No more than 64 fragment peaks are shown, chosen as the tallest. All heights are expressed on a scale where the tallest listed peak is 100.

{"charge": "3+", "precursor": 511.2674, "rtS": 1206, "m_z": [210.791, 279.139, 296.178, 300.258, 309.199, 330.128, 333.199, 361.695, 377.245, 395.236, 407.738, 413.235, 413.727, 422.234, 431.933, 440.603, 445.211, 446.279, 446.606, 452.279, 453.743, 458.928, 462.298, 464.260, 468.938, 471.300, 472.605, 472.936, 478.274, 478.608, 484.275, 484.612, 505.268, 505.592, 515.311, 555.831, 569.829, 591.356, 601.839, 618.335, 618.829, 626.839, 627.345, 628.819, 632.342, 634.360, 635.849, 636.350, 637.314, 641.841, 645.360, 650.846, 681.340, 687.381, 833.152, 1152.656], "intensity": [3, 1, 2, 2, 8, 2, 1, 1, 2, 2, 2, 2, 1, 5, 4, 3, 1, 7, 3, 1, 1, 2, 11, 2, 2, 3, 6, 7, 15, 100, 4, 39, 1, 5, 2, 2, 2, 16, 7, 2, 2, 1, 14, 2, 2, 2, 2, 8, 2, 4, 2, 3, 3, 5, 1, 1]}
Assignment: R[Label:13C(6)]S[Phospho]FSSQR[Label:13C(6)]PVVDR[Label:13C(6)] [very likely, 95%]
Modifications: a heavy SILAC label on R1, phosphorylation on S2, a heavy SILAC label on R7 and a heavy SILAC label on R12
Calculated mass: 1530.7802 Da
Error: +0.1 ppm
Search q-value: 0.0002
Species: Homo sapiens
Precursor neutral mass: 1530.780 Da
Order not fixed by the main ion series: R1-S2, F3-Q6, P8-V9, V10-R12
Peak annotations:
mz,ion
279.139,y2-NH3
296.178,y5(2+)
330.128,b2
377.245,y6(2+)
395.236,y3
422.234,b7-H3PO4(2+)
478.608,precursor-H3PO4(3+)
505.268,precursor-H2O(3+)
505.592,precursor-NH3(3+)
569.829,b10-H3PO4(2+)
591.356,y5
601.839,y10(2+)
627.345,b11-H3PO4(2+)
636.350,y11-H3PO4(2+)
681.340,b6-H3PO4

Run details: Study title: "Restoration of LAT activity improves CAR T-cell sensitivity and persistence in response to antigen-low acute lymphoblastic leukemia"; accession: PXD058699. Sample source (organism): Homo sapiens. Conditions of this sample: strain: Jurkat (CD22BBz CAR clone) co-incubated with NALM6; material: cells; time: 15 min co-incubation; extract: phosphopeptides (TiO2 and Fe-NTA enrichment); fraction: high pH fraction 5. Proteins were cut into peptides with trypsin. Run on Q Exactive HF-X, fragmented with HCD.